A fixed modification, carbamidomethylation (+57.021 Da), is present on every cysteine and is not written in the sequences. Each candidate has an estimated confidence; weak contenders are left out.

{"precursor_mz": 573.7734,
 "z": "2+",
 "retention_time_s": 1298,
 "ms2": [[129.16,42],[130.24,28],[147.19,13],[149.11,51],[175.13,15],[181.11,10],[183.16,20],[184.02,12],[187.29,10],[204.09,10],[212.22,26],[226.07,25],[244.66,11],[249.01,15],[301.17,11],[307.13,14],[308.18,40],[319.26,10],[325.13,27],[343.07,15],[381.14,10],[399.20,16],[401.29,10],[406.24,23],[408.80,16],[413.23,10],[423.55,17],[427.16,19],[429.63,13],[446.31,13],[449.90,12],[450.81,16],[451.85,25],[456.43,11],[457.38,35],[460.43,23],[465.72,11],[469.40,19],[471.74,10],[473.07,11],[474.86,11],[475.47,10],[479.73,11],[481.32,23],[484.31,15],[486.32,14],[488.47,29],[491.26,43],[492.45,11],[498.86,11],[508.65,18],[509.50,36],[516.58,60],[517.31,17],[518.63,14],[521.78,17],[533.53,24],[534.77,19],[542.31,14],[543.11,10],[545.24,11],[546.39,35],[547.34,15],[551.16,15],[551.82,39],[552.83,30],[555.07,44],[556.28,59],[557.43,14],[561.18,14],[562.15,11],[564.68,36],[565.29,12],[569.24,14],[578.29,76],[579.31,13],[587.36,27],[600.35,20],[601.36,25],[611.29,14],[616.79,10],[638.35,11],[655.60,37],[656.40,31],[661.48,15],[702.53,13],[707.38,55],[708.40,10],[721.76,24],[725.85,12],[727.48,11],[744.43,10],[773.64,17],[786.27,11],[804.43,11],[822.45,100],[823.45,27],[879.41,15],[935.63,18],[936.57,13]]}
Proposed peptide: NPLDESGSTAR (99%)
Chemical formula: C45H75N15O20
Monoisotopic mass: 1145.5313 Da
Precursor error: +0.8 ppm
Intensity explained: 25%
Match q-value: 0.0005
Protein: Mg-protoporphyrin IX chelatase (bchI, A0AAX3W8N2)
Species: Methylorubrum extorquens
Order not shown by the fragments: N1-P2, G7-A10
What each peak is: 175.13: y1, 212.22: b2, 307.13: b3-H2O, 308.18: b3-NH3, 325.13: b3, 491.26: y5, 492.45: y5 isotope, 564.68: precursor-H2O++, 569.24: b5, 578.29: y6, 579.31: y6 isotope, 638.35: b6-H2O, 707.38: y7, 708.40: y7 isotope, 804.43: y8-H2O, 822.45: y8, 823.45: y8 isotope

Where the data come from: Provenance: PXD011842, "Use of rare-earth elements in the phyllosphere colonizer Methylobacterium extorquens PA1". Taxon: Methylorubrum extorquens PA1. Sample details: strain: PA1; material: bacterial cells. Enzymatic digestion was performed using trypsin. Mass spectrometer: Orbitrap Fusion. Fragmentation method: HCD. Fragments were measured at unit resolution, so match them within 0.5 m/z.